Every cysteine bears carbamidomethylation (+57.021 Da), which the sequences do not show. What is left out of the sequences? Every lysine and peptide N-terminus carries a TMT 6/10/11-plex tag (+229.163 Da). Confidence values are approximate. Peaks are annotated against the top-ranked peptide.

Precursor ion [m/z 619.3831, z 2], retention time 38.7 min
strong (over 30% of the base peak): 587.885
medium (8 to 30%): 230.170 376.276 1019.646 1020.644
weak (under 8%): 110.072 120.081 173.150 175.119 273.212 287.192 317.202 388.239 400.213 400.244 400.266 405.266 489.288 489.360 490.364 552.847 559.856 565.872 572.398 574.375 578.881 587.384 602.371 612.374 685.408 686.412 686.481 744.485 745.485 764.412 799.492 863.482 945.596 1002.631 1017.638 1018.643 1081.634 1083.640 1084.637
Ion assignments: 376.276 y1 +K | 489.360 y2 +I | 287.192 b1 +G | 388.239 b2 +T | 489.288 b3 +T | 602.371 b4 +L | 572.398 y3-CH4SO | 685.408 b5-CH4SO | 574.375 a4 | 587.384 parent-CH4SO(2+) | 230.170 cleaved tag
Top candidate: GTTLM(ox)IK [very likely]
Molecular formula: C49[13C]8H102N10[15N]2O15S
Theoretical neutral mass: 1236.7517 Da
Matched intensity: 22%
Bonds covered: 6 of 6
Protein match: Trafficking protein particle complex subunit 5 (Trappc5, B0BNE3)
Protein's organism: Rattus norvegicus
Observed mass: 1236.752 Da
Residues the ladder does not order: none

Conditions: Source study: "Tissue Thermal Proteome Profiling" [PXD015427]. The sample comes from Rattus norvegicus. The enzyme used for digestion was trypsin. Instrument: Q Exactive (fragmentation by HCD).